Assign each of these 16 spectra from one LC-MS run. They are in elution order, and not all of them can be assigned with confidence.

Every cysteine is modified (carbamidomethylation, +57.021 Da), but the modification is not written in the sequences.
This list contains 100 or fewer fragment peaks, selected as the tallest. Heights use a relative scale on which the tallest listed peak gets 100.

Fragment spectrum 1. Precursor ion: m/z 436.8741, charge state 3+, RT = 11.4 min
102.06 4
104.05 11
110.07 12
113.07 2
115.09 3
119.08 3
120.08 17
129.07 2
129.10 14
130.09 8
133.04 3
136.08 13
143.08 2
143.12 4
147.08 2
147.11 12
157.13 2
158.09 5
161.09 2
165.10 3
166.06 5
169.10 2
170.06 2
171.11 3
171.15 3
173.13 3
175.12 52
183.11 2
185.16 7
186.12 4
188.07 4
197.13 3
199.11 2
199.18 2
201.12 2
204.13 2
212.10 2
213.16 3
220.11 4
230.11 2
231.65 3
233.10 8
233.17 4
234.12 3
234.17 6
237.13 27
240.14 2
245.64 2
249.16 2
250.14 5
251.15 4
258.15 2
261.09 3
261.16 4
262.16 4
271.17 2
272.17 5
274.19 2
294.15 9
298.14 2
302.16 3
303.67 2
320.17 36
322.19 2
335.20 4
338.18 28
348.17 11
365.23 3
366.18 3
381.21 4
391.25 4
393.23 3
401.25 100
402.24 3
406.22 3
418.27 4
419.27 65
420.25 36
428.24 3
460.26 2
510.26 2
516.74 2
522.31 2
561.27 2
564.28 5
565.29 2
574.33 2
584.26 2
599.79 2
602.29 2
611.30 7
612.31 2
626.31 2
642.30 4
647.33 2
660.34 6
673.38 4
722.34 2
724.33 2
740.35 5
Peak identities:
mz,ion
102.06,immonium E
104.05,immonium M
110.07,immonium H
129.10,y1-H2O+
130.09,y1-NH3+
133.04,immonium C(cam)
136.08,immonium Y
147.11,y1+
185.16,a2+
213.16,b2+
406.22,y3+
626.31,y5+
722.34,b7-H2O+
740.35,b7+
Best hit: VLHGM(ox)EGYCVK [0.90]
Molecular formula: C56H89N15O17S2 | Precursor mass error: +0.2 ppm

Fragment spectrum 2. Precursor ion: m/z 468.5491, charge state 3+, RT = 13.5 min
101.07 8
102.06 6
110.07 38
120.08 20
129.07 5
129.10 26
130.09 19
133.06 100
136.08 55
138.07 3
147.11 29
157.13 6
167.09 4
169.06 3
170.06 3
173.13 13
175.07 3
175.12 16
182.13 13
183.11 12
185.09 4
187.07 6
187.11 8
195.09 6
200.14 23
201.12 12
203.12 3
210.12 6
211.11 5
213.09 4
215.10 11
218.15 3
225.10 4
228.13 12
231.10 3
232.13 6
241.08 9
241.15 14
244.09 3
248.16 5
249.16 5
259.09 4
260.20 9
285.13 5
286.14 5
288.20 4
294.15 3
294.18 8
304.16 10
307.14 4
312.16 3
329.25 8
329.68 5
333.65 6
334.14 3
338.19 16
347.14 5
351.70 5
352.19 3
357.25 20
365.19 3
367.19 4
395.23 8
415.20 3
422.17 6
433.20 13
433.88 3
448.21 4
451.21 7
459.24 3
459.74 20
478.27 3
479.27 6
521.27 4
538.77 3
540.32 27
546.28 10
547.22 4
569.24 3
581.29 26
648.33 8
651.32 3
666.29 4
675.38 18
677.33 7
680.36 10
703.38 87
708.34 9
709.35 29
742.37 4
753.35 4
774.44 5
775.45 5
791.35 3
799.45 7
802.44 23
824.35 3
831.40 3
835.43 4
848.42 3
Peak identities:
mz,ion
101.07,immonium Q
110.07,immonium H
120.08,immonium F
129.10,y1-H2O+
130.09,y1-NH3+
147.11,y1+
169.06,b2-NH3+
333.65,y5++
422.17,y3+
569.24,y4+
651.32,b7+
666.29,y5+
824.35,y7+
Best hit: GQSHVAASPFCDK [0.90]
Molecular formula: C59H90N18O20S | Precursor mass error: -3.2 ppm

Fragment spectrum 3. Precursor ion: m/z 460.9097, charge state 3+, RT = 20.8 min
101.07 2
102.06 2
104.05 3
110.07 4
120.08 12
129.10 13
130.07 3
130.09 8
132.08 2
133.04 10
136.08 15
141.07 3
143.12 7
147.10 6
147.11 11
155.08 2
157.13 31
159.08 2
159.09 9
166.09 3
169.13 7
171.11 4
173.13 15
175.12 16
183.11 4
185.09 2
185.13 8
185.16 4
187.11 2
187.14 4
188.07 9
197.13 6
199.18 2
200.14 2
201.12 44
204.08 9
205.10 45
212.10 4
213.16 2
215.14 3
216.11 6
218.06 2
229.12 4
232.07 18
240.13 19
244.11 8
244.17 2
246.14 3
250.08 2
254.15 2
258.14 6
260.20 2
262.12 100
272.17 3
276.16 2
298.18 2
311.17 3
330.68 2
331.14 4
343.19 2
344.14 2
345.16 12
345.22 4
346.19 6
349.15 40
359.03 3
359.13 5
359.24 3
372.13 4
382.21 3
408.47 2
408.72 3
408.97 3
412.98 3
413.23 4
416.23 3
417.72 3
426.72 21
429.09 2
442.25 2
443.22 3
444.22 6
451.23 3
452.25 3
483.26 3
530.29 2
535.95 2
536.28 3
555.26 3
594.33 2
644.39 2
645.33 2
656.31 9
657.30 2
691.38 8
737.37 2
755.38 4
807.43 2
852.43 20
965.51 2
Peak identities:
mz,ion
101.07,immonium Q
110.07,immonium H
133.04,immonium C(cam)
157.13,a2+
175.12,y1+
185.13,b2+
298.18,int. PVT
345.16,b3+
417.72,y7-H2O++
426.72,y7++
483.26,y8++
555.26,y4+
656.31,y5+
737.37,y6-H2O+
755.38,y6+
852.43,y7+
965.51,y8+
Best hit: ALCALPVTQHDR [0.90]
Molecular formula: C58H97N19O18S | Precursor mass error: +6.7 ppm

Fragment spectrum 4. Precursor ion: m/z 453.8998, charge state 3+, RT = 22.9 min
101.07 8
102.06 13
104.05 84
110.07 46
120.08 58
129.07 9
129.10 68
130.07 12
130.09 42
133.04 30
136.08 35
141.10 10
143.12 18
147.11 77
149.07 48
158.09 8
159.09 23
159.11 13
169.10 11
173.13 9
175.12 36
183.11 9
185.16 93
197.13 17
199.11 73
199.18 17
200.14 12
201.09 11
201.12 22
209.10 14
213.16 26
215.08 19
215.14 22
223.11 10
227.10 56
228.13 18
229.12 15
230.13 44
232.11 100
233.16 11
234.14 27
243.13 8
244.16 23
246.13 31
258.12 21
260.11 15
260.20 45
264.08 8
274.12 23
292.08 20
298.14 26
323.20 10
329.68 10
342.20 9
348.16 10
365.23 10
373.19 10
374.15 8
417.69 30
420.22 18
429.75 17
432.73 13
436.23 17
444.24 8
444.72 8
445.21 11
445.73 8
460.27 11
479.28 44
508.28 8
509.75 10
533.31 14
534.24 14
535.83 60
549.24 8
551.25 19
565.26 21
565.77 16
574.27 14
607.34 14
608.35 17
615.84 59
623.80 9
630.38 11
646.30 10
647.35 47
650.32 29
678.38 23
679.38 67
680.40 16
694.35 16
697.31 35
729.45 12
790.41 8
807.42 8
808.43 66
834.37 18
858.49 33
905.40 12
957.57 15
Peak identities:
mz,ion
102.06,immonium E
104.05,immonium M
110.07,immonium H
136.08,immonium Y
158.09,y1-NH3+
175.12,y1+
185.16,a2+
213.16,b2+
342.20,b3+
417.69,y6++
509.75,y8++
534.24,y4+
565.26,y9-H2O++
574.27,y9++
623.80,y10++
697.31,y5+
808.43,b7-H2O+
834.37,y6+
905.40,y7+
Best hit: IVEIAHYNMNR [0.80]; or LVEIAHYNMNR [0.20]

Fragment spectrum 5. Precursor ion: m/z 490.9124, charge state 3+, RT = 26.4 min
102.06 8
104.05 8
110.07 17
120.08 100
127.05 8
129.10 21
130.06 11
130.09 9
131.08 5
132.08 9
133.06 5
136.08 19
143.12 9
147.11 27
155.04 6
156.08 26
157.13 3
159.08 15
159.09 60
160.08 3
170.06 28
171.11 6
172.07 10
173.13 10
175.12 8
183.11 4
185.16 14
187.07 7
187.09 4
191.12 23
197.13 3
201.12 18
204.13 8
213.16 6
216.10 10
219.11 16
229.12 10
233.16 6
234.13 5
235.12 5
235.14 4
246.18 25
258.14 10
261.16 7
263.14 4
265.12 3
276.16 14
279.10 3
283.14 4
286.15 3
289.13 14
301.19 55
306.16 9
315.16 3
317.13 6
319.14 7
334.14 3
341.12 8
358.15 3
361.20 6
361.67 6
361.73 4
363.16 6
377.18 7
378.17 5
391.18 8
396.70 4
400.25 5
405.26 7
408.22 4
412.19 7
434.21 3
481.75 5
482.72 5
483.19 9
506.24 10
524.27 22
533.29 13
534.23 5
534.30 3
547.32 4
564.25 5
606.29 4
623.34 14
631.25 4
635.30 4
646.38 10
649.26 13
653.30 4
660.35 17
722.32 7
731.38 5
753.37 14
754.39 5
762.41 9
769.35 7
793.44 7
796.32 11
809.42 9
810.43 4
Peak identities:
mz,ion
102.06,immonium E
110.07,immonium H
120.08,immonium F
129.10,y1-H2O+
130.09,y1-NH3+
147.11,y1+
187.09,y3-H2O++
216.10,int. SAG
235.12,b2+
258.14,y2-H2O+
276.16,y2+
361.67,b7-H2O++
363.16,int. GFSA
391.18,y3+
506.24,b5+
635.30,b6-H2O+
653.30,b6+
660.35,y6+
722.32,b7-H2O+
731.38,y7+
Best hit: HPVDGFSAGLVDEK [0.99]
Molecular formula: C65H99N17O22 | Precursor mass error: +0.2 ppm

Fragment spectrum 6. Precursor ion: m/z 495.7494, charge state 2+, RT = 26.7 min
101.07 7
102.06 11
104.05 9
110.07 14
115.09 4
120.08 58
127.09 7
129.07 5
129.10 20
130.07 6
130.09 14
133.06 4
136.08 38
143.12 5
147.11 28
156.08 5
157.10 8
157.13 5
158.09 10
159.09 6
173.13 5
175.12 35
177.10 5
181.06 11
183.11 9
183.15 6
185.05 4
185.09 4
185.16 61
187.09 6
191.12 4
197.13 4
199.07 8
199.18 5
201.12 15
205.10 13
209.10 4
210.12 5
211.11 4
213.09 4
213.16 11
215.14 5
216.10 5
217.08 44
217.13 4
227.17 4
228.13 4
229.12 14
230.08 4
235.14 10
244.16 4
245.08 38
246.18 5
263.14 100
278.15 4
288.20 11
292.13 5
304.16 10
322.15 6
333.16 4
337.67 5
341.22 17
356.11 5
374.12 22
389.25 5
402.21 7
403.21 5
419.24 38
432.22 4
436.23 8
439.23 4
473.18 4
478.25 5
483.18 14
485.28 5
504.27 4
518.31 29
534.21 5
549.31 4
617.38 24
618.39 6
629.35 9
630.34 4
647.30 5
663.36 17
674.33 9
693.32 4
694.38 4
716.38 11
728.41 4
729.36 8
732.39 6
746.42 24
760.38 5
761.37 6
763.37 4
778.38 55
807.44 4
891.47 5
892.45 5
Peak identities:
mz,ion
102.06,immonium E
120.08,immonium F
158.09,y1-NH3+
175.12,y1+
217.08,a2+
245.08,b2+
356.11,b3-H2O+
374.12,b3+
402.21,y3-NH3+
419.24,y3+
473.18,b4+
518.31,y4+
617.38,y5+
728.41,y6-H2O+
746.42,y6+
Best hit: DEEVVPFR [0.98]
Molecular formula: C44H67N11O15 | Precursor mass error: +2.5 ppm
Looks chimeric with: VIDNINFR (2+), giving b2+ 213.16, y3+ 436.23, y4+ 549.31, y5+ 663.36, y6+ 778.38, y7+ 891.47

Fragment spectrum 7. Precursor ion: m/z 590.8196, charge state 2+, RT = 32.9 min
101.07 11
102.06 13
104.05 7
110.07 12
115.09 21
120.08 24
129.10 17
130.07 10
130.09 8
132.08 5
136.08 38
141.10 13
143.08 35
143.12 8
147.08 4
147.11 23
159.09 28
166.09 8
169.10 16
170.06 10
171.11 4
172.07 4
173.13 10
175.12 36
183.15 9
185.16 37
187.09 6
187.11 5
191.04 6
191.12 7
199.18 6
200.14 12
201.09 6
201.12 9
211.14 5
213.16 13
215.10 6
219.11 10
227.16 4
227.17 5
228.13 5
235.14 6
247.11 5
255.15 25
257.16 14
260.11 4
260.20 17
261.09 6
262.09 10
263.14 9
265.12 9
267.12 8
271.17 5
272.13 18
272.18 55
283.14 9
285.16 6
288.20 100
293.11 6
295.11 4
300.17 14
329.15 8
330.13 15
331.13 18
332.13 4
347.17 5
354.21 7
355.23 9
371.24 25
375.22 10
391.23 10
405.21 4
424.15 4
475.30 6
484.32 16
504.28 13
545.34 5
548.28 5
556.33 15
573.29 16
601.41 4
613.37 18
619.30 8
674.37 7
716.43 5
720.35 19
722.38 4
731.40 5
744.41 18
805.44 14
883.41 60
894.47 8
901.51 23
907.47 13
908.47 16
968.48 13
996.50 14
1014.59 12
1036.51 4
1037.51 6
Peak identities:
mz,ion
102.06,immonium E
104.05,immonium M
129.10,y1-H2O+
130.09,y1-NH3+
136.08,immonium Y
147.11,y1+
185.16,a2+
213.16,b2+
375.22,y3+
674.37,y6+
968.48,y8+
Best hit: VIYMEAVVEK [0.90]
Molecular formula: C54H89N11O16S | Precursor mass error: +3.1 ppm
Looks chimeric with: AAEYMEIPVR (2+), giving b2+ 143.08, y1+ 175.12, b3+ 272.13, y3+ 371.24, y4+ 484.32, y5+ 613.37, y6+ 744.41, y7+ 907.47, y8+ 1036.51

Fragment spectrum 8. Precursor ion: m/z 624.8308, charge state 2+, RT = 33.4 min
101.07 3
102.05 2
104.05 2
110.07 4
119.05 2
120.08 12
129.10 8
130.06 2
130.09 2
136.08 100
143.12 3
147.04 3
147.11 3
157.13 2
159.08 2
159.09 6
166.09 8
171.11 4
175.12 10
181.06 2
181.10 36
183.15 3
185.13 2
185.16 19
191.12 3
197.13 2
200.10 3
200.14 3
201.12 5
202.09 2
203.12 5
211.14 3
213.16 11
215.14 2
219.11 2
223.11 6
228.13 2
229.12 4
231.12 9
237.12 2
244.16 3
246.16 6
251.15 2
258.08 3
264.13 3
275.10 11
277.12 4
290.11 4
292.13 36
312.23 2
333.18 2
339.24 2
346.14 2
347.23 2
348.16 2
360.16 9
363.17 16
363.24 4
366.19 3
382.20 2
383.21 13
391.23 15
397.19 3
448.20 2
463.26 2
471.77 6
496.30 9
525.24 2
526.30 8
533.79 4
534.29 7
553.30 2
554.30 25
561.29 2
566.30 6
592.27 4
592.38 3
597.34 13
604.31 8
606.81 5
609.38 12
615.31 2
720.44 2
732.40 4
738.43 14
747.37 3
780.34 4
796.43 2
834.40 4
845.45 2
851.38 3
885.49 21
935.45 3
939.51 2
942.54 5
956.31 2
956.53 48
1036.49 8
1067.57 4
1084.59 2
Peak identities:
mz,ion
102.05,immonium E
129.10,y1-H2O+
130.09,y1-NH3+
147.11,y1+
159.09,immonium W
185.16,a2+
213.16,b2+
333.18,y3+
448.20,y4+
561.29,y5+
747.37,y6+
834.40,y7+
935.45,y8+
1036.49,y9+
Best hit: VLTTSWIDGEK [0.90]
Molecular formula: C56H89N13O19 | Precursor mass error: +5.8 ppm
Looks chimeric with: YQAFELIHAR (2+), giving y1+ 175.12, y2+ 246.16, b2+ 292.13, b3+ 363.17, y3+ 383.21, y4+ 496.30, y5+ 609.38, y6+ 738.43, y7+ 885.49, y8+ 956.53, y9+ 1084.59

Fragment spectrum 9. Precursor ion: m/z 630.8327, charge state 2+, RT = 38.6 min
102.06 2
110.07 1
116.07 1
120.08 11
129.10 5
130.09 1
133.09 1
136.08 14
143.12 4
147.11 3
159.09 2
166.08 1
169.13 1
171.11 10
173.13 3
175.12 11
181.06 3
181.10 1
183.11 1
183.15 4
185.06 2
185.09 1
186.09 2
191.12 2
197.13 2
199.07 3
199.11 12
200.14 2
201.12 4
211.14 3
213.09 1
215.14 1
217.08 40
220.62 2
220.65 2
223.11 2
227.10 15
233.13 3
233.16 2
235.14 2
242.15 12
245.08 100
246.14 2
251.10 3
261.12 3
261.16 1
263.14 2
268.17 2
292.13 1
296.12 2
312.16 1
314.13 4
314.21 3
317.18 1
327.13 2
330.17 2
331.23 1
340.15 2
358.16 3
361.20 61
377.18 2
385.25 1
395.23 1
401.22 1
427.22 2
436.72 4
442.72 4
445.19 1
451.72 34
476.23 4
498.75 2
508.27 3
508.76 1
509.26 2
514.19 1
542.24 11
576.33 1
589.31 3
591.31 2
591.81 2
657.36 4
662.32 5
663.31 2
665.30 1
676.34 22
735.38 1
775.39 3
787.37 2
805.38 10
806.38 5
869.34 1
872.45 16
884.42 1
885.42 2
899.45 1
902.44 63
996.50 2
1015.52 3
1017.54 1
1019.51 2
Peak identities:
mz,ion
120.08,immonium F
143.12,a2+
171.11,b2+
175.12,y1+
242.15,b3+
377.18,y3+
436.72,y8++
662.32,y6+
775.39,y7+
872.45,y8+
1019.51,y9+
Best hit: VAAFPIGIDSDR [0.90]
Molecular formula: C56H89N15O18 | Precursor mass error: -0.1 ppm

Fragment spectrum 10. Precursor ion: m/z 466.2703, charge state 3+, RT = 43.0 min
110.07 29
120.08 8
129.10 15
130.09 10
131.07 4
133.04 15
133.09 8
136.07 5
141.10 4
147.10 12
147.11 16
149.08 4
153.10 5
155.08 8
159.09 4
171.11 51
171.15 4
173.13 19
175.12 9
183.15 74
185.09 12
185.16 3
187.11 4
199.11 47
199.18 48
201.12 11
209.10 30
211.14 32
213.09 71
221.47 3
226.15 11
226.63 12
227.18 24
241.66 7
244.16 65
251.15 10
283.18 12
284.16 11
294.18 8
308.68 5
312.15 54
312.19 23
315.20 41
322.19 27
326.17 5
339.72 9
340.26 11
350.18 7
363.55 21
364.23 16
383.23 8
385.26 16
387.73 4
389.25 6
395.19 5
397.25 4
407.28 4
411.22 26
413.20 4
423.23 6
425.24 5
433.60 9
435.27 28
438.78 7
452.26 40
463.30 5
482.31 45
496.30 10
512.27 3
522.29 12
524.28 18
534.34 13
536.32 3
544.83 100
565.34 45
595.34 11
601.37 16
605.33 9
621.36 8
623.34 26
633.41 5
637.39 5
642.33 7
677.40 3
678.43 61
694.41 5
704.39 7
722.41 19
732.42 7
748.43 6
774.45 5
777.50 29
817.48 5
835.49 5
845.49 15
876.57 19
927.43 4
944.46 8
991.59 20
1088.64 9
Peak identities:
mz,ion
133.04,immonium C(cam)
175.12,y1+
199.18,a2+
227.18,b2+
241.66,y4++
340.26,b3+
385.26,y3+
482.31,y4+
642.33,y5+
927.43,y8-NH3+
944.46,y8+
Best hit: LILISTNCPPLR [0.90]
Molecular formula: C62H109N17O17S | Precursor mass error: -1.2 ppm | Species: Arabidopsis thaliana

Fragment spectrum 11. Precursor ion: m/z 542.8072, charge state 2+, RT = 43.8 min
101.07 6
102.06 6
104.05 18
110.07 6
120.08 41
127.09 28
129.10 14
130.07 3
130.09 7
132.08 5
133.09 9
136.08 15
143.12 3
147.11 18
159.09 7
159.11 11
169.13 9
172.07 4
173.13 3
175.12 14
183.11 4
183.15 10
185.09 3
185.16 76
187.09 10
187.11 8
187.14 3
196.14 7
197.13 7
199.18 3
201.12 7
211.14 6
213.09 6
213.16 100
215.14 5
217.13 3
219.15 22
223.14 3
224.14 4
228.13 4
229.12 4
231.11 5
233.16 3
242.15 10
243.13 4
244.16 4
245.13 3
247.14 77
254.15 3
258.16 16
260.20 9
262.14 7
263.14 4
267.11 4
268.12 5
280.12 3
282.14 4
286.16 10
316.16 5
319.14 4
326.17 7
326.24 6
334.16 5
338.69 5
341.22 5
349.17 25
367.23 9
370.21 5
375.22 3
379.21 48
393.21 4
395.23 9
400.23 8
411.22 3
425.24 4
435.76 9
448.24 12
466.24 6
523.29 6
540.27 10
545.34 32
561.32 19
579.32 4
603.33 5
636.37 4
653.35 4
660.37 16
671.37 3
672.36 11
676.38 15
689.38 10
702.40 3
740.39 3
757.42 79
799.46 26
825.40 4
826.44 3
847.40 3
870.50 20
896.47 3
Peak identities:
mz,ion
102.06,immonium E
129.10,y1-H2O+
130.09,y1-NH3+
147.11,y1+
159.09,immonium W
258.16,a2+
260.20,y2+
286.16,b2+
375.22,y3+
400.23,y7++
603.33,y5+
702.40,y6+
799.46,y7+
Best hit: VWPVEVDLK [0.90]
Molecular formula: C52H81N11O14 | Precursor mass error: +3.1 ppm | Species: Arabidopsis thaliana

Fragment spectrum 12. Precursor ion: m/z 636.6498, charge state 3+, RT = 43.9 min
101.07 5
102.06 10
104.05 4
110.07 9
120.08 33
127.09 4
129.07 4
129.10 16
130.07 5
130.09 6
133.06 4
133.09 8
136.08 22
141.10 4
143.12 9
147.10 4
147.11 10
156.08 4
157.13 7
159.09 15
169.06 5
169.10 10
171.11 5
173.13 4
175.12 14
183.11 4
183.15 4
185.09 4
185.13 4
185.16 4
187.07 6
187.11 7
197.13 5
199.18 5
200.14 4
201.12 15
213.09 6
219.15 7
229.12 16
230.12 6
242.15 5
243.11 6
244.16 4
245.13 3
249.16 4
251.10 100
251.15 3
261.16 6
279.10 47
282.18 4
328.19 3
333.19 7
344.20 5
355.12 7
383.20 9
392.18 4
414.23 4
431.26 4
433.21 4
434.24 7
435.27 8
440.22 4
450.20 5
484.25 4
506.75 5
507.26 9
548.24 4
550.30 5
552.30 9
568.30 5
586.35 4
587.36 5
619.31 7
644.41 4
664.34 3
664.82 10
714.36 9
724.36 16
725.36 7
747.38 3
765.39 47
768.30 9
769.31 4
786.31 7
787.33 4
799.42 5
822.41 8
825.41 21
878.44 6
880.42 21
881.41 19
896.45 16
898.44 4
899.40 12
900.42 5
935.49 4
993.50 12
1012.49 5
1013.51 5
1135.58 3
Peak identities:
mz,ion
101.07,immonium Q
102.06,a1+
120.08,immonium F
175.12,y1+
435.27,y3+
440.22,y8-NH3++
506.75,b8++
550.30,y4+
724.36,y6+
786.31,b6+
825.41,y7+
878.44,y8-H2O+
896.45,y8+
899.40,b7+
1012.49,b8+
Best hit: ECQRPDLLATSSDFLR [0.99]
Molecular formula: C80H130N24O28S | Precursor mass error: +3.6 ppm
Looks chimeric with: DYIDPSFTWK (2+), giving y1+ 147.11, b2+ 279.10, y2+ 333.19, b3+ 392.18, y3+ 434.24, y6+ 765.39, y7+ 880.42, y8+ 993.50

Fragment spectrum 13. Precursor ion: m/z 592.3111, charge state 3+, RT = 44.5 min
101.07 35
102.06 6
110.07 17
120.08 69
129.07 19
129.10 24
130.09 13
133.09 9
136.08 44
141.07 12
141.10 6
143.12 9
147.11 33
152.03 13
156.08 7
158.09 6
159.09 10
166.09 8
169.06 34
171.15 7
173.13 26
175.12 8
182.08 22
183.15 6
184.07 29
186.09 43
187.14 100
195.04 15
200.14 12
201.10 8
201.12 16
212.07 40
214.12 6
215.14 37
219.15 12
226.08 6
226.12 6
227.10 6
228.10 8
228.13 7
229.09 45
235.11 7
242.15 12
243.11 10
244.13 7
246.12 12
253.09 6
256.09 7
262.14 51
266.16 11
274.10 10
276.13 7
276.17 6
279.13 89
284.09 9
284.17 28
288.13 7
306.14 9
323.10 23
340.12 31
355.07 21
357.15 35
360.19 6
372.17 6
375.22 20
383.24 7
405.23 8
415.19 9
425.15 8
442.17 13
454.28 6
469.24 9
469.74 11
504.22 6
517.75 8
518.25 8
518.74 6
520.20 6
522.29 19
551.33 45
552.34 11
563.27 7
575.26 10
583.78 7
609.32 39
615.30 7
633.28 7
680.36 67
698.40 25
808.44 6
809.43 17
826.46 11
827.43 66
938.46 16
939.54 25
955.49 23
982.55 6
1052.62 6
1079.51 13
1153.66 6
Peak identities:
mz,ion
101.07,immonium Q
110.07,immonium H
120.08,immonium F
129.10,y1-H2O+
130.09,y1-NH3+
136.08,immonium Y
147.11,y1+
158.09,a2+
169.06,b2-NH3+
186.09,b2+
256.09,int. DGT-H2O
266.16,y2-H2O+
274.10,int. DGT
276.17,y5++
284.09,b3-NH3+
284.17,y2+
340.12,b4-H2O+
383.24,y3+
405.23,int. PAVH
454.28,y4+
551.33,y5+
698.40,y6+
809.43,y7-NH3+
826.46,y7+
939.54,y8+
1052.62,y9+
1153.66,y10+
Best hit: GQDGTYTILQFPAVHK [0.99]
Molecular formula: C81H123N21O24 | Precursor mass error: +3.7 ppm

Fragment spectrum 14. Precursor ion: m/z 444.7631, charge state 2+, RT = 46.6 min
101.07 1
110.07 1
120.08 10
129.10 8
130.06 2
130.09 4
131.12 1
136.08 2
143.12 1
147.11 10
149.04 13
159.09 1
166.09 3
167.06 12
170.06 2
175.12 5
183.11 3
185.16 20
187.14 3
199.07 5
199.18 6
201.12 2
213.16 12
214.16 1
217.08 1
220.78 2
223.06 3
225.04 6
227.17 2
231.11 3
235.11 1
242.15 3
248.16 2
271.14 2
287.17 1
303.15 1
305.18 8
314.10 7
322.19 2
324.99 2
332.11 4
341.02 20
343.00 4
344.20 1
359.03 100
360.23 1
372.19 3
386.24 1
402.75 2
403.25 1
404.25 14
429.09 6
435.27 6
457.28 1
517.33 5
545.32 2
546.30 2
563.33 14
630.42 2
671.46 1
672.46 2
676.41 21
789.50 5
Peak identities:
mz,ion
101.07,immonium Q
120.08,immonium F
129.10,y1-H2O+
130.09,y1-NH3+
147.11,y1+
231.11,a2+
248.16,y2+
287.17,y3-H2O+
305.18,y3+
344.20,a3+
372.19,b3+
386.24,y4-H2O+
404.25,y4+
517.33,y5+
630.42,y6+
Best hit: (pyro)-QFLIVGTK [0.99]
Molecular formula: C43H69N9O11 | Precursor mass error: -0.0 ppm | Species: Arabidopsis thaliana

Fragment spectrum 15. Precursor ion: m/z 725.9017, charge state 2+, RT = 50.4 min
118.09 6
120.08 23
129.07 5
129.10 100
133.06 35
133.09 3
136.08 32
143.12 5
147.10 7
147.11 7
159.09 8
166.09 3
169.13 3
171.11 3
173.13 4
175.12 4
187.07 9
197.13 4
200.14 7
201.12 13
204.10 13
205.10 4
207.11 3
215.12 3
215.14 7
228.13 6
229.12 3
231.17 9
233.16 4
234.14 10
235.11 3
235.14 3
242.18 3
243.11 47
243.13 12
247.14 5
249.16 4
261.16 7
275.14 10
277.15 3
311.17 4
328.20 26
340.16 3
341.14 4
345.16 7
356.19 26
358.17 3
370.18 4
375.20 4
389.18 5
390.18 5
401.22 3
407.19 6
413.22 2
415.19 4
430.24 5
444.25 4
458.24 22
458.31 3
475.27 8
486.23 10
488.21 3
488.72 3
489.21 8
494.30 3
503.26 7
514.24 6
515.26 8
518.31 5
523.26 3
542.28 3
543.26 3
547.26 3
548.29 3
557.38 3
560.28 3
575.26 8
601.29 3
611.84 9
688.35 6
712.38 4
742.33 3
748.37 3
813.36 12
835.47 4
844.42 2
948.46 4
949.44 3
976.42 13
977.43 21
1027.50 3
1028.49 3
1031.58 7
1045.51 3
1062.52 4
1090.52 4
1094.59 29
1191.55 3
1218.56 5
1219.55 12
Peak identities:
mz,ion
120.08,immonium F
129.10,y1-H2O+
147.11,y1+
201.12,a2+
229.12,b2+
234.14,y2+
494.30,y4+
611.84,y10++
844.42,b7+
1094.59,y9+
Best hit: DLKPENFLFLSK [0.90]
Molecular formula: C69H107N15O19 | Precursor mass error: +1.4 ppm

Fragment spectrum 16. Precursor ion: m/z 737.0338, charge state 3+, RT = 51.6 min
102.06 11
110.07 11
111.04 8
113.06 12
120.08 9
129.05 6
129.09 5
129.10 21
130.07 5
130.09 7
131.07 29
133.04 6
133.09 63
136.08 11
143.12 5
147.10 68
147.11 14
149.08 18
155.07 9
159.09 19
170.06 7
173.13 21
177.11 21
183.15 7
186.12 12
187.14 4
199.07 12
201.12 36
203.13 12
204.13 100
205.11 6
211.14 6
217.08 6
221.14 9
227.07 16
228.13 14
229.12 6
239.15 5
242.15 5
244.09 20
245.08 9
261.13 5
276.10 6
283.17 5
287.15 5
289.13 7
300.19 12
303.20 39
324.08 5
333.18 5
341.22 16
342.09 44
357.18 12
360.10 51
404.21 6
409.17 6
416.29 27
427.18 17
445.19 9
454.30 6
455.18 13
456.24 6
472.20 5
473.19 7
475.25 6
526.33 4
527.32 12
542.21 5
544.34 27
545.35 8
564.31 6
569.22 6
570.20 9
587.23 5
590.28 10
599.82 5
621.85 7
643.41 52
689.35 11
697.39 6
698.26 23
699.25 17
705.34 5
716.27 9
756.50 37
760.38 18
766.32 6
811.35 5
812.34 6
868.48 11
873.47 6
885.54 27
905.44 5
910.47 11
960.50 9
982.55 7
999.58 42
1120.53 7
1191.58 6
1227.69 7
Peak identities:
mz,ion
102.06,immonium E
129.10,y1-H2O+
130.09,y1-NH3+
133.04,immonium C(cam)
136.08,immonium Y
147.11,y1+
173.13,a2+
201.12,b2+
300.19,b3+
333.18,y3+
404.21,y4+
475.25,y5+
590.28,y6+
689.35,y7+
760.38,y8+
873.47,y9+
905.44,b10+
960.50,y10+
1120.53,y11+
1191.58,y12+
Best hit: SIVYGGGAAEIACSLAVDAAADK [0.90]
Molecular formula: C94H153N25O34S | Precursor mass error: +2.9 ppm

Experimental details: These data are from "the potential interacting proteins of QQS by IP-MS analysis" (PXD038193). Sample species: Arabidopsis thaliana. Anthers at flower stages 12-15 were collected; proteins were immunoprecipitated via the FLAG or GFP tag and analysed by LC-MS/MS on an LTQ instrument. The sample: material: anthers; time: flower stage 12-15; genotype: QQS overexpression (35S:QQS-GFP); extract: anti-GFP immunoprecipitation. Proteins were cut into peptides with trypsin. Instrument and fragmentation method: LTQ, HCD.